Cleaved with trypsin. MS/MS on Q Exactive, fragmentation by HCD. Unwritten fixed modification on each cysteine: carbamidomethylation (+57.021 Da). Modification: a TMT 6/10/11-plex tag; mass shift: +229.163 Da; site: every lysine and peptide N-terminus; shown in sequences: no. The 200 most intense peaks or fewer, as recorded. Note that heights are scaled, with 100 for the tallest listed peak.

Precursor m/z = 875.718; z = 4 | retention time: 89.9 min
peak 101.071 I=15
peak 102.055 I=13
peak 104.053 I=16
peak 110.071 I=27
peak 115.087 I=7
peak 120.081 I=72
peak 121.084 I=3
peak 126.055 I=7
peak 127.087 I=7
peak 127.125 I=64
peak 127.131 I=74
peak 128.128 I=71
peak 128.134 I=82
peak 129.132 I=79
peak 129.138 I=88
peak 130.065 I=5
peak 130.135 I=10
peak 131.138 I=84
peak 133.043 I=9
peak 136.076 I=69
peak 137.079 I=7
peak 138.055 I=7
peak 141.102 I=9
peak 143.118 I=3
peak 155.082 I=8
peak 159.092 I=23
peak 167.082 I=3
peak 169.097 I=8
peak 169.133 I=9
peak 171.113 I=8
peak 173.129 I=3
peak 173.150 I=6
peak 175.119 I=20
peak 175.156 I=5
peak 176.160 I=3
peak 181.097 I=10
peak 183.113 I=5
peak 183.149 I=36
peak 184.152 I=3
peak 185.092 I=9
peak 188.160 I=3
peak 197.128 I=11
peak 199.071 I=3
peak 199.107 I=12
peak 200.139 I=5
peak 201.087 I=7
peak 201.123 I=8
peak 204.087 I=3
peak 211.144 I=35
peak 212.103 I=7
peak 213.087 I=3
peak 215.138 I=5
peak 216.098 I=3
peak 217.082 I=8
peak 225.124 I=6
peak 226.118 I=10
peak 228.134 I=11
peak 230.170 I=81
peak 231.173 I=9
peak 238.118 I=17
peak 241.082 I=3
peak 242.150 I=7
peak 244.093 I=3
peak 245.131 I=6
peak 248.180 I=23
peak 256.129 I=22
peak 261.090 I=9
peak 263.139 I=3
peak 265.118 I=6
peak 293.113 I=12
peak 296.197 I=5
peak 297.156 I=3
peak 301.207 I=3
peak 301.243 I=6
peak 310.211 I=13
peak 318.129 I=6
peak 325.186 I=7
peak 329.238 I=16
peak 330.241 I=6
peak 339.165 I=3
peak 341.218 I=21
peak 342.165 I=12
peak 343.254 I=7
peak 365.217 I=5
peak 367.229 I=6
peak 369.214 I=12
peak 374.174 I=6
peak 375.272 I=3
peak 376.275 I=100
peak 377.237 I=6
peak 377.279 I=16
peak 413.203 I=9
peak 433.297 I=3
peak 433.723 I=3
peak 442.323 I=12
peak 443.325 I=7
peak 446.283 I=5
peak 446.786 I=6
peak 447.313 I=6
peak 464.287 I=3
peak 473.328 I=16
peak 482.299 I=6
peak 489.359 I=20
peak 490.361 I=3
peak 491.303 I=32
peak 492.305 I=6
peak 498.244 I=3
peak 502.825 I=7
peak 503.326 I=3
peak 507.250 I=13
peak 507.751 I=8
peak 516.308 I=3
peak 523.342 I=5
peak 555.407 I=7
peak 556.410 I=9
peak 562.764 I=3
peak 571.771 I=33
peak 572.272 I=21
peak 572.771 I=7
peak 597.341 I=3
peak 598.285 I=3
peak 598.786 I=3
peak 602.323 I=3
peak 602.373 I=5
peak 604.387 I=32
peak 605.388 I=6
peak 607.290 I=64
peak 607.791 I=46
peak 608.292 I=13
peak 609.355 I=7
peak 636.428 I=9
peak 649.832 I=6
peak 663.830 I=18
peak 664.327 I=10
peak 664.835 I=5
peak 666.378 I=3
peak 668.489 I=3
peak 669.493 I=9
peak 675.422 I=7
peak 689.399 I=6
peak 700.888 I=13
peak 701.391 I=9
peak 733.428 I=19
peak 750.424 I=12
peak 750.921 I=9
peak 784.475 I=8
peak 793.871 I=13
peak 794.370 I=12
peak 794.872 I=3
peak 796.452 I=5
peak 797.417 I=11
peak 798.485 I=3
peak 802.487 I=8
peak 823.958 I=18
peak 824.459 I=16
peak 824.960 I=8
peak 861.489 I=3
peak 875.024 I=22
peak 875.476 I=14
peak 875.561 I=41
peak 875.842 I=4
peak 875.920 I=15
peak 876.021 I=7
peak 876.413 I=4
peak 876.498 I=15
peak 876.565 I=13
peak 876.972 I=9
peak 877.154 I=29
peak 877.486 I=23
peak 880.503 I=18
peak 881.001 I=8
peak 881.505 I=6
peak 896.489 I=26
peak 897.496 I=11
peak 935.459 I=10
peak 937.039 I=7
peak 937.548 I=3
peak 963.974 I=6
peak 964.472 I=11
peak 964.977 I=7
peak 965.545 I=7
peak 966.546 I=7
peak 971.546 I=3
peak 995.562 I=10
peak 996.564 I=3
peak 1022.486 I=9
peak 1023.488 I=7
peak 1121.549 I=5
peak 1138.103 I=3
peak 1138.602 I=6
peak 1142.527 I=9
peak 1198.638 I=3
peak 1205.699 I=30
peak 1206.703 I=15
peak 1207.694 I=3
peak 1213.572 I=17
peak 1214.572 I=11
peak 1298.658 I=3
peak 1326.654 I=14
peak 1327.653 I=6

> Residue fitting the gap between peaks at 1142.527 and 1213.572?
Peak-to-peak difference 71.045; matches alanine (A), residue mass 71.037.

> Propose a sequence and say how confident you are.
HLEGMSEEAIMELNLPTGIPIVYELDK
Match probability: 99%

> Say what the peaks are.
102.06 E immonium, 104.05 M immonium, 110.07 H immonium, 127.13 reporter ion, 127.13 reporter ion, 128.13 reporter ion, 128.13 reporter ion, 129.13 reporter ion, 129.14 reporter ion, 130.14 reporter ion, 131.14 reporter ion, 136.08 Y immonium, 137.08 Y immonium 13C, 230.17 tag ion, 231.17 tag ion 13C, 238.12 PTG-18 internal, 256.13 PTG internal, 310.21 PIV internal, 325.19 NLP internal, 341.22 LNL internal, 367.23 b1, 369.21 LPTG internal, 374.17 IME internal, 376.28 y1, 377.28 y1 13C, 433.72 b6-18(2+), 491.30 y2, 492.31 y2 13C, 498.24 b7-18(2+), 507.25 b7(2+), 507.75 b7(2+) 13C, 562.76 b8-18(2+), 571.77 b8(2+), 572.27 b8(2+) 13C, 572.77 b8(2+) 13C2, 598.29 b9-18(2+), 598.79 b9-18(2+) 13C, 604.39 y3, 605.39 y3 13C, 607.29 b9(2+), 607.79 b9(2+) 13C, 608.29 b9(2+) 13C2, 609.36 b3, 663.83 b10(2+), 664.33 b10(2+) 13C, 666.38 b4, 733.43 y4, 793.87 b12(2+), 794.37 b12(2+) 13C, 794.87 b12(2+) 13C2, 797.42 b5, 896.49 y5, 897.50 y5 13C, 963.97 b15(2+), 964.47 b15(2+) 13C, 964.98 b15(2+) 13C2, 995.56 y6, 996.56 y6 13C, 1142.53 b8, 1205.70 y8, 1206.70 y8 13C, 1213.57 b9, 1214.57 b9 13C, 1298.66 a10, 1326.65 b10, 1327.65 b10 13C